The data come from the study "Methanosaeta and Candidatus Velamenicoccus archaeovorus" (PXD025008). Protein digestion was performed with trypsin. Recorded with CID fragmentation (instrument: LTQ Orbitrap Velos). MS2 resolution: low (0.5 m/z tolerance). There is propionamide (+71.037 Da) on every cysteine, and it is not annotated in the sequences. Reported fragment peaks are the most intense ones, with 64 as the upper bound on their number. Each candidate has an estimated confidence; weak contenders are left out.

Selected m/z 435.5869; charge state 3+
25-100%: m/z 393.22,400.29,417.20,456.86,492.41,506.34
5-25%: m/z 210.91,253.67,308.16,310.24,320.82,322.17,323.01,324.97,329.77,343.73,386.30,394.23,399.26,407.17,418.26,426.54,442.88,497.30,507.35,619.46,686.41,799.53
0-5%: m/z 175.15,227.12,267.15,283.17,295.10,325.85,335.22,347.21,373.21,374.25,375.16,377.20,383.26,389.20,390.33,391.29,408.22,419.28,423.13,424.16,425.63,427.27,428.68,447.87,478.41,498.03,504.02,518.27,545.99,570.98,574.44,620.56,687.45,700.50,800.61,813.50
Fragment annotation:
m/z 175.15: y1
m/z 322.17: y2
m/z 393.22: y3
m/z 506.34: y4
m/z 253.67: y4^2+
m/z 619.46: y5
m/z 310.24: y5^2+
m/z 518.27: b4
m/z 308.16: b5^2+
m/z 686.41: b6
m/z 343.73: b6^2+
m/z 799.53: b7
m/z 400.29: b7^2+
m/z 456.86: b8^2+
m/z 492.41: b9^2+
m/z 507.35: y4 isotope
m/z 620.56: y5 isotope
m/z 687.45: b6 isotope
m/z 800.61: b7 isotope
Leading candidate: VRDFPALLAFR, 99%
Elemental formula: C62H97N17O14; Cleavages seen: 7 of 10; Neutral mass: 1303.739 Da